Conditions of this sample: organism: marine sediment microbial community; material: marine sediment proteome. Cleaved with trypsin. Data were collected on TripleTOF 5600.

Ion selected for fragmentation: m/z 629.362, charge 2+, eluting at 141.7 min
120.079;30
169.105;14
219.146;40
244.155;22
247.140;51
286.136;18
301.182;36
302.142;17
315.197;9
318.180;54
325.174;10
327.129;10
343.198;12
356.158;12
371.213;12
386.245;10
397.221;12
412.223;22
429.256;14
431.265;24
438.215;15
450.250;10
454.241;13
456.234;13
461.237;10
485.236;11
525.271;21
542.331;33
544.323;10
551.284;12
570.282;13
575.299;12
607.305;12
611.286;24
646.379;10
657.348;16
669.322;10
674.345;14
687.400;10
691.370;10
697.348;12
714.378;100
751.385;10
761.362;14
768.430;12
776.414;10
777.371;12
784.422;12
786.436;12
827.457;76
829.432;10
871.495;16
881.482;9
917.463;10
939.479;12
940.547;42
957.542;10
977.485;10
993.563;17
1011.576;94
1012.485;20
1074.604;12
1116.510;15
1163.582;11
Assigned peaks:
y3 +GPK 301.18
y5 +LQ 542.33
y6 +D 657.35
y7 +G 714.38
y8 +L 827.46
y9 +I 940.55
y10 +A 1011.58
b2 +FV 247.14
b3 +A 318.18
b4 +I 431.27
b9 957.54
y4-17 412.22
y7-17 697.35
y10-18 993.56
a2 219.15
immonium F 120.08
Peptide candidates: {"FVAILGDLQGPK": "uncertain, 50%", "FVALLGDLQGPK": "uncertain, 50%"}
Observed mass: 1256.709 Da